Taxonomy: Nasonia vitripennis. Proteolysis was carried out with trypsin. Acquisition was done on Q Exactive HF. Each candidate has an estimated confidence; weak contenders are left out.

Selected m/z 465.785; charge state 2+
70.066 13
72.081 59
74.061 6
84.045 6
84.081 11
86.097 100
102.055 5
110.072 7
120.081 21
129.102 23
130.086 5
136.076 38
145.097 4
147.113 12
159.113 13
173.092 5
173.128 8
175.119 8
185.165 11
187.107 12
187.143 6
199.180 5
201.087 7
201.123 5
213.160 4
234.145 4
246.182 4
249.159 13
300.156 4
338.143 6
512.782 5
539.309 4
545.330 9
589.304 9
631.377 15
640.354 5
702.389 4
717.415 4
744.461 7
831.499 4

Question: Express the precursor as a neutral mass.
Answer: From (m/z − 1.00728) × 2 we get 929.555 Da.

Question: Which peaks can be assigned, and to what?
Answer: 147.11 y1 +K, 234.15 y2 +S, 631.38 y7, 744.46 y8 +L, 831.50 y9 +S, 187.11 b2 +VS, 129.10 y1-H2O, 130.09 y1-NH3, 159.11 a2, 173.13 SL-CO internal, 201.12 SL internal, 72.08 immonium V, 84.08 immonium K-NH3, 86.10 immonium L/I

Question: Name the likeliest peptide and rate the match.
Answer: VSLGGGLISK
P(correct): 99%